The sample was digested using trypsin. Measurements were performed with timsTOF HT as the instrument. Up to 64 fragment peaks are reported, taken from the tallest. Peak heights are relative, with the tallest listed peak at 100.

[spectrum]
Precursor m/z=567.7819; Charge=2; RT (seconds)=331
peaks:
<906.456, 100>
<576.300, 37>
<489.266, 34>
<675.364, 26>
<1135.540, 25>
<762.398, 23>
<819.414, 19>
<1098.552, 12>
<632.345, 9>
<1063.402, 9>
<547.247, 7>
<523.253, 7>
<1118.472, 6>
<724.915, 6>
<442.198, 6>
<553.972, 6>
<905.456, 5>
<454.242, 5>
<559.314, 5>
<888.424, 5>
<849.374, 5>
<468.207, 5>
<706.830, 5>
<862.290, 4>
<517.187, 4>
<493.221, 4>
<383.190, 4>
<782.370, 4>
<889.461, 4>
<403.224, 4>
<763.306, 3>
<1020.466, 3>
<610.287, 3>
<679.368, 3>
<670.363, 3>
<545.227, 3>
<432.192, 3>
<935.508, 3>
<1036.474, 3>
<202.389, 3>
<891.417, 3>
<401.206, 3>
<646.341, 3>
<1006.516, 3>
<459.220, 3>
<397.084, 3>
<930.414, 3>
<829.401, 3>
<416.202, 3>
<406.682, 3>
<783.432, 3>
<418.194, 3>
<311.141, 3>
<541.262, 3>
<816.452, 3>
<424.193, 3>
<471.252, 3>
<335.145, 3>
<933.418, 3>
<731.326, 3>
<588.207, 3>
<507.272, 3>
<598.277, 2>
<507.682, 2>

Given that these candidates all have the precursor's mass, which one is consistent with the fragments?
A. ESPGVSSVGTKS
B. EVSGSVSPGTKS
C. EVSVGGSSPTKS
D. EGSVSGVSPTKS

B fits best. Matches (b and y ions) = 0 for A, 6 for B, 2 for C and 2 for D.

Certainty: almost certain, 99%
Fragment ions: 401.206: y9-H2O^2+, 442.198: b5-H2O, 471.252: y5-H2O, 489.266: y5, 541.262: b6-H2O, 576.300: y6, 675.364: y7, 762.398: y8, 782.370: b9-H2O, 819.414: y9, 906.456: y10